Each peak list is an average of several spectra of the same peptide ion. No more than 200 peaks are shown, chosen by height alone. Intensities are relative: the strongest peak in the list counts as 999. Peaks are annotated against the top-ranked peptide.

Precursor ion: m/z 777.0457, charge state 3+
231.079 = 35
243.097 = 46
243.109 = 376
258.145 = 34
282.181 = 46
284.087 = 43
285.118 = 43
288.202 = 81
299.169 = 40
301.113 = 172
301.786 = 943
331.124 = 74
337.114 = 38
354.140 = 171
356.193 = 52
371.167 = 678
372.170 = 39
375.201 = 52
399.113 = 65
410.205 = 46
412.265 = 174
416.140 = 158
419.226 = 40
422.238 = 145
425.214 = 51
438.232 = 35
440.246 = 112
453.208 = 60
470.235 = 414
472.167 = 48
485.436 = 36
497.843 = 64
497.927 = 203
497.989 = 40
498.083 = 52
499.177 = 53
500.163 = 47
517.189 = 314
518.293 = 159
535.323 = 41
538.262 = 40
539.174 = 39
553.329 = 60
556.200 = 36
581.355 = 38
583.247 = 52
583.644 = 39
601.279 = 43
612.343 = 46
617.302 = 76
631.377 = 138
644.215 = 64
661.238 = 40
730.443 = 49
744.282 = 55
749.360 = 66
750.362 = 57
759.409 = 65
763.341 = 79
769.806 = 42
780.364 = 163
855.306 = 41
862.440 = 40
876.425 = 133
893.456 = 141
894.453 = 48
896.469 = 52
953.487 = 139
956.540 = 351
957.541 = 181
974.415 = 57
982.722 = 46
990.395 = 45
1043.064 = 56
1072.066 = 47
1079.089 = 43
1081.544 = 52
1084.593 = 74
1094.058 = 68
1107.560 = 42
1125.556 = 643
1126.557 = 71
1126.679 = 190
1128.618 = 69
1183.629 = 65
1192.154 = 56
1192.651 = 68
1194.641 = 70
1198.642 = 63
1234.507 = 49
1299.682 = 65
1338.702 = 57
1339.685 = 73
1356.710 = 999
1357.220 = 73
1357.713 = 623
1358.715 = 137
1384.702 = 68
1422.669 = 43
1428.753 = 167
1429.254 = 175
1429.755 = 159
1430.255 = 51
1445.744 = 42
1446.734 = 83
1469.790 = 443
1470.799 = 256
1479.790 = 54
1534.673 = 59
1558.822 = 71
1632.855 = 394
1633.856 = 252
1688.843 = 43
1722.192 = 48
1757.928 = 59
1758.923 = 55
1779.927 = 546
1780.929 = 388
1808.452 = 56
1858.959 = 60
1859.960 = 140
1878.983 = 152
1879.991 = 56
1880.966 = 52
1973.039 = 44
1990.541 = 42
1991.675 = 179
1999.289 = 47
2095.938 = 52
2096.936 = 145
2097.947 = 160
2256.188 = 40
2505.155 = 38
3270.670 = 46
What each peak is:
- b2, 243.109
- y2, 288.202
- b3-NH3, 354.140
- int. QQV, 356.193
- b3, 371.167
- b3+i, 372.170
- int. QVF, 375.201
- int. VFY, 410.205
- b4-NH3, 453.208
- b4, 470.235
- y4, 518.293
- int. QVFY, 538.262
- b5, 617.302
- y5, 631.377
- y6, 730.443
- b6-NH3, 763.341
- b6, 780.364
- b7-NH3, 876.425
- b7, 893.456
- b7+i, 894.453
- y8, 956.540
- y8+i, 957.541
- y9, 1084.593
- y10, 1198.642
- y12-H3PO4, 1338.702
- y12-H3PO4+i, 1339.685
Top hit: NQQVFYIGT[Phospho]NQPEVLTEIR (0.95); or NQQVFY[Phospho]IGTNQPEVLTEIR (0.05)
Calculated monoisotopic mass: 2328.1151 Da
Share of listed intensity explained: 23%
From protein: Quinone-dependent D-lactate dehydrogenase (dld, P06149)
Protein positions: 275-293
Taxon: Escherichia coli
Residues whose order the peaks leave open: N1-Q2, G8-T9, P12-E13, T16-E17, I18-R19

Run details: The sample was taken from Escherichia coli. Note that fragmentation was by HCD.